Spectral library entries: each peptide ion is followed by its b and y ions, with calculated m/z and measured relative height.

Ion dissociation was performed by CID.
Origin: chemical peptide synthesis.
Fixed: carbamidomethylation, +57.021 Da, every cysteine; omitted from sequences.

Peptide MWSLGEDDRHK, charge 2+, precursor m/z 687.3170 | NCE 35
284.172 11 y2
318.127 48 b2
400.188 2 y6²⁺
405.159 37 b3
440.273 68 y3
485.241 13 y8²⁺
518.243 8 b4
528.757 70 y9²⁺
545.735 3 b9²⁺
555.300 49 y4
575.265 7 b5
614.264 42 b10²⁺
621.797 39 y10²⁺
670.327 57 y5
704.307 6 b6
799.369 18 y6
819.334 18 b7
856.391 100 y7
934.361 37 b8
969.475 37 y8
1056.507 92 y9
1090.462 27 b9
1227.521 35 b10
1242.586 2 y10

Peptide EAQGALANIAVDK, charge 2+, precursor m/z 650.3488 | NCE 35
262.140 16 y2
329.146 6 b3
361.208 22 y3
386.167 2 b4
422.250 3 y8²⁺
432.245 29 y4
457.204 11 b5
457.769 2 y9²⁺
545.329 10 y5
550.309 40 y11²⁺
570.288 19 b6
585.828 7 y12²⁺
641.325 31 b7
659.372 38 y6
730.409 100 y7
755.368 3 b8
843.493 90 y8
868.452 10 b9
914.531 16 y9
939.489 13 b10
971.552 48 y10
1038.558 14 b11
1099.611 2 y11
1153.585 4 b12

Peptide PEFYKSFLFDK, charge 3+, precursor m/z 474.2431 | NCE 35
147.113 5 y1
227.103 23 b2
261.650 3 y4²⁺
262.140 5 y2
333.168 4 b5²⁺
335.184 2 y5²⁺
374.171 15 b3
376.684 8 b6²⁺
378.700 5 y6²⁺
409.208 22 y3
442.747 5 y7²⁺
450.219 4 b7²⁺
506.761 3 b8²⁺
522.292 38 y4
524.279 9 y8²⁺
537.234 17 b4
580.295 2 b9²⁺
597.813 100 y9²⁺
637.808 36 b10²⁺
662.335 44 y10²⁺
665.329 27 b5
669.361 19 y5
752.361 2 b6
756.393 26 y6
884.488 4 y7
899.430 1 b7

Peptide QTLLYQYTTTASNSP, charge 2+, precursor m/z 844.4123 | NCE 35
404.178 14 y4
456.282 19 b4
475.215 14 y5
576.262 24 y6
619.345 24 b5
677.310 33 y7
747.404 43 b6
778.358 100 y8
910.467 57 b7
941.421 52 y9
1011.515 38 b8
1069.480 48 y10
1112.562 29 b9
1213.610 29 b10
1232.543 33 y11
1284.647 52 b11
1345.627 10 y12
1371.679 14 b12
1485.722 19 b13
1572.754 33 b14

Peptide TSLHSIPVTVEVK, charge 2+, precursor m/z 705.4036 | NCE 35
246.181 8 y2
302.171 1 b3
320.177 2 b6²⁺
375.224 6 y3
418.237 2 b8²⁺
439.230 19 b4
468.761 2 b9²⁺
474.292 4 y4
486.292 4 y9²⁺
518.295 4 b10²⁺
526.262 19 b5
554.822 52 y10²⁺
575.340 10 y5
582.817 7 b11²⁺
611.364 21 y11²⁺
632.351 6 b12²⁺
639.346 31 b6
654.880 8 y12²⁺
674.408 18 y6
736.399 4 b7
771.461 100 y7
835.467 7 b8
884.545 27 y8
936.515 15 b9
971.577 69 y9
1035.583 7 b10
1108.636 10 y10
1164.626 24 b11
1263.694 12 b12

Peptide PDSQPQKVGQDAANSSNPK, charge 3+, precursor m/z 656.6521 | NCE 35
213.087 5 b2
244.166 3 y2
300.119 3 b3
359.180 1 y7²⁺
428.178 16 b4
440.730 3 b8²⁺
445.241 2 y4
516.241 1 y10²⁺
525.230 1 b5
532.273 4 y5
533.270 2 b10²⁺
590.783 6 b11²⁺
594.286 2 y12²⁺
626.302 3 b12²⁺
646.315 14 y6
717.353 14 y7
718.842 6 b14²⁺
722.363 2 y14²⁺
762.358 8 b15²⁺
770.889 100 y15²⁺
781.384 3 b7
788.390 11 y8
834.919 2 y16²⁺
862.895 4 b17²⁺
878.435 30 y17²⁺
880.452 3 b8
903.417 10 y9
935.948 9 y18²⁺
937.474 4 b9
1031.475 2 y10
1088.497 8 y11
1187.565 2 y12

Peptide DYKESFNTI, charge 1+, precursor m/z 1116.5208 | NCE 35
407.193 6 b3
494.261 1 y4
536.235 29 b4
623.267 20 b5
710.336 7 y6
770.336 40 b6
838.430 43 y7
884.378 36 b7
985.426 33 b8
1001.494 100 y8

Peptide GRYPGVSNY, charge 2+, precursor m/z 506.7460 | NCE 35
182.081 19 y1
214.130 5 b2
237.627 1 b4²⁺
296.124 19 y2
315.672 2 b6²⁺
359.188 1 b7²⁺
377.193 37 b3
383.156 51 y3
416.209 53 b8²⁺
474.246 2 b4
482.225 5 y4
531.267 3 b5
630.336 100 b6
636.299 42 y6
717.368 32 b7
799.362 7 y7
831.411 37 b8

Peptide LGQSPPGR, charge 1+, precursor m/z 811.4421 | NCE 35
232.140 2 y2
329.193 3 y3
386.203 5 b4
426.246 100 y4
483.256 10 b5
513.278 25 y5
580.309 5 b6
637.330 7 b7
641.337 9 y6
698.358 3 y7

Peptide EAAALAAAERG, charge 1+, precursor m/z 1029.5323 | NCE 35
343.161 4 b4
432.220 3 y4
456.245 5 b5
503.257 6 y5
527.282 15 b6
574.294 6 y6
598.320 12 b7
669.357 8 b8
687.378 4 y7
758.416 7 y8
798.399 8 b9
829.453 5 y9
900.490 100 y10
954.500 46 b10

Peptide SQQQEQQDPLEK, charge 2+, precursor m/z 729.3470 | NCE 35
216.098 3 b2
276.155 5 y2
344.156 6 b3
389.239 2 y3
472.215 8 b4
486.292 100 y4
601.258 73 b5
621.802 52 y10²⁺
685.831 4 y11²⁺
857.375 56 b7
972.402 59 b8
986.479 39 y8
1114.537 28 y9
1182.539 11 b10
1242.596 20 y10
1311.581 25 b11

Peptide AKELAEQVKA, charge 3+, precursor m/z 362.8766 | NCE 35
159.113 1 y3²⁺
200.139 15 b2
218.150 23 y2
221.637 3 b4²⁺
223.142 21 y4²⁺
257.155 32 b5²⁺
287.663 29 y5²⁺
317.218 60 y3
321.676 82 b6²⁺
323.182 33 y6²⁺
329.182 15 b3
385.706 36 b7²⁺
435.240 29 b8²⁺
442.266 32 b4
444.245 51 y8²⁺
445.277 100 y4
499.287 64 b9²⁺
508.293 29 y9²⁺
513.303 48 b5
574.320 29 y5
642.346 15 b6
645.357 1 y6
770.404 3 b7
869.473 3 b8

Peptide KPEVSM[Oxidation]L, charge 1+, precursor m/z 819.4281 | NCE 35
279.137 7 y2
355.198 19 b3
366.169 12 y3
454.266 74 b4
465.238 5 y4
541.298 45 b5
594.280 14 y5
688.333 26 b6
691.333 100 y6

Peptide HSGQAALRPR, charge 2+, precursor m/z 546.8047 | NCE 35
225.098 83 b2
272.172 75 y2
410.178 25 b4
411.222 25 b8²⁺
428.273 17 y3
434.759 67 y8²⁺
459.749 100 b9²⁺
478.275 92 y9²⁺
481.215 25 b5
541.357 17 y4
552.253 8 b6
612.394 33 y5
665.337 33 b7
683.431 50 y6
811.490 17 y7
821.438 75 b8
868.511 83 y8
918.490 25 b9
955.543 50 y9